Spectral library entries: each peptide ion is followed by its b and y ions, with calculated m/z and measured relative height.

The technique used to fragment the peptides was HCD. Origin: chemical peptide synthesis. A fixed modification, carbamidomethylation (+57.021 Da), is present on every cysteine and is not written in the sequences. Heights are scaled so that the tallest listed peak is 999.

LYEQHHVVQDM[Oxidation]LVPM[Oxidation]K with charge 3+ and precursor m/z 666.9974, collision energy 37
147.113	120	y(1)
277.155	130	b(2)
294.148	150	y(2)
391.201	999	y(3)
404.690	60	b(6)(2+)
406.197	30	b(3)
433.212	10	y(7)(2+)
454.225	50	b(7)(2+)
490.269	80	y(4)
503.759	30	b(8)(2+)
534.256	10	b(4)
567.788	40	b(9)(2+)
625.302	270	b(10)(2+)
671.315	70	b(5)
698.819	150	b(11)(2+)
750.389	10	y(6)
755.361	10	b(12)(2+)
808.374	170	b(6)
907.442	90	b(7)
1006.510	60	b(8)
1134.569	10	b(9)
1249.596	10	b(10)
1396.631	20	b(11)

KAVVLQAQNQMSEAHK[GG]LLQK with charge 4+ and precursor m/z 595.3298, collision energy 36
147.113	360	y(1)
200.139	120	b(2)
275.171	260	y(2)
299.208	310	b(3)
320.213	180	b(6)(2+)
388.255	230	y(3)
398.276	919	b(4)
440.772	60	y(6)(2+)
476.290	100	y(7)(2+)
501.340	150	y(4)
511.360	999	b(5)
584.328	240	y(9)(2+)
639.419	639	b(6)
649.848	300	y(10)(2+)
710.456	250	b(7)
713.877	70	y(11)(2+)
714.369	110	b(13)(2+)
743.477	270	y(5)
770.899	220	y(12)(2+)
870.446	90	y(14)(2+)
880.536	190	y(6)
951.573	150	y(7)
952.557	70	b(9)
1080.616	90	y(8)
1167.648	310	y(9)
1298.688	120	y(10)

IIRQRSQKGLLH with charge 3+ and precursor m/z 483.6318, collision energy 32
156.077	869	y(1)
227.175	10	b(2)
269.161	50	y(2)
334.222	30	b(5)(2+)
383.277	10	b(3)
439.266	10	y(4)
441.767	10	b(7)(2+)
505.815	20	b(8)(2+)
533.809	20	y(9)(2+)
534.325	70	b(9)(2+)
567.361	10	y(5)
590.867	370	b(10)(2+)
647.409	999	b(11)(2+)
782.452	10	y(7)
882.527	10	b(7)

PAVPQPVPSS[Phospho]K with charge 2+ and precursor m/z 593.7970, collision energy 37
147.113	30	y(1)
169.097	999	b(2)
268.166	210	b(3)
365.218	30	b(4)
493.277	40	b(5)
498.196	150	y(4)
694.317	70	y(6)
919.428	50	y(8)

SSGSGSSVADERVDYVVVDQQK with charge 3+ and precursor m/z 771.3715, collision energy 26
147.113	40	y(1)
175.071	400	b(2)
232.093	100	b(3)
275.171	50	y(2)
319.125	170	b(4)
358.701	20	y(6)(2+)
376.146	70	b(5)
403.230	130	y(3)
463.178	60	b(6)
518.257	140	y(4)
550.210	30	b(7)
617.325	220	y(5)
667.795	40	b(14)(2+)
674.865	30	y(11)(2+)
716.394	310	y(6)
720.316	20	b(9)
739.386	559	y(12)(2+)
749.326	70	b(15)(2+)
796.899	290	y(13)(2+)
798.860	60	b(16)(2+)
815.462	100	y(7)
832.418	879	y(14)(2+)
835.343	20	b(10)
848.395	30	b(17)(2+)
881.952	470	y(15)(2+)
925.468	849	y(16)(2+)
968.984	579	y(17)(2+)
978.525	100	y(8)
997.495	999	y(18)(2+)
1041.011	450	y(19)(2+)
1069.522	899	y(20)(2+)
1093.552	70	y(9)
1113.038	60	y(21)(2+)
1477.765	30	y(12)